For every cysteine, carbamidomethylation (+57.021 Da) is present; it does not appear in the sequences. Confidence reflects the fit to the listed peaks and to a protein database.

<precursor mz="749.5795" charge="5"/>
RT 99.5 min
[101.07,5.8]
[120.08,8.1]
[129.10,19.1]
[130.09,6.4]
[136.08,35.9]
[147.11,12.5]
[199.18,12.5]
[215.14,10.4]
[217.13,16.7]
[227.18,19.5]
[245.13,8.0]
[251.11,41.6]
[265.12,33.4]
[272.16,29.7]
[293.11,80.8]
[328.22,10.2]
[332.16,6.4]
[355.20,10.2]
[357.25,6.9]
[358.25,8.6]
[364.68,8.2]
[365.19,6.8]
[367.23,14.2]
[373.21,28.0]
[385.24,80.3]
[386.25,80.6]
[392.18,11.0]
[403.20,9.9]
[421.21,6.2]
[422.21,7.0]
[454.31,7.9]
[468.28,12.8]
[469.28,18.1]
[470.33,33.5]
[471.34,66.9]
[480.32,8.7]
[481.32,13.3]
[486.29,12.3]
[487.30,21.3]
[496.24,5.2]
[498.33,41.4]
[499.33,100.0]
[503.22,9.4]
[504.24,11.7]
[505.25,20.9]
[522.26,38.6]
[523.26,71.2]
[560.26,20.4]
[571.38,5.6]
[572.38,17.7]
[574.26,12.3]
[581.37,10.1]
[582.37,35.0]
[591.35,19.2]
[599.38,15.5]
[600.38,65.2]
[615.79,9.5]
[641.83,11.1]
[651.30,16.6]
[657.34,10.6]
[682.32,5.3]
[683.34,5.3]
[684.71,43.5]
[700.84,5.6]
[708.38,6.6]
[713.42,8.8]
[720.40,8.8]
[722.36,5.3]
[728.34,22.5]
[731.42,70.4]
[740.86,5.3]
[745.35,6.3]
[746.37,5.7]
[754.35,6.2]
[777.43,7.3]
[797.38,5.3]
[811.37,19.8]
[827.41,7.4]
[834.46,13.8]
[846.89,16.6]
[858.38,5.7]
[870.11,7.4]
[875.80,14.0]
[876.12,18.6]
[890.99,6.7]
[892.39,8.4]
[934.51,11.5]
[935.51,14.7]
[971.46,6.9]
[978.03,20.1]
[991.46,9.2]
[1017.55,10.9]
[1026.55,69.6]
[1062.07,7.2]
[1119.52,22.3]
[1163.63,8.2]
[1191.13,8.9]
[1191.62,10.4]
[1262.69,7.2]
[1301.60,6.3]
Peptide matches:
- YEVPHEHVQPFSGNAPSSLNYKVEVSKEPFSIK	near certain, 99%
Modifications: none
Elemental formula: C171H255N43O52
Calculated monoisotopic mass: 3742.8631 Da
Precursor error: -0.5 ppm
Bond coverage: 20 of 32
Species: Mus musculus
Explained peaks: 147.11 -> y1; 591.35 -> y5; 720.40 -> y6; 935.51 -> y8; 1163.63 -> y10; 1262.69 -> y11; 777.43 -> y13^2; 834.46 -> y14^2; 890.99 -> y15^2; 934.51 -> y16^2; 978.03 -> y17^2; 1026.55 -> y18^2; 684.71 -> y18^3; 1062.07 -> y19^2; 708.38 -> y19^3; 1191.13 -> y22^2; 875.80 -> y24^3; 293.11 -> b2; 392.18 -> b3; 892.39 -> b7; 991.46 -> b8; 496.24 -> b8^2; 1119.52 -> b9; 560.26 -> b9^2; 682.32 -> b11^2; 754.35 -> b13^2; 811.37 -> b14^2; 846.89 -> b15^2; 129.10 -> y1-H2O; 130.09 -> y1-NH3; 1017.55 -> y9-NH3; 745.35 -> b13-H2O^2; 265.12 -> a2; 332.16 -> internal-PFS; 355.20 -> internal-KEP; 503.22 -> internal-PFSGN; 574.26 -> internal-PFSGNA; 728.34 -> internal-PHEHVQ; 101.07 -> Q immonium; 120.08 -> F immonium; 136.08 -> Y immonium

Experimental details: Sample organism: Mus musculus. Experimental condition: genotype: wild type; material: intestine; extract: integral membrane fraction (carbonate-extracted); time: adult. Digest: trypsin.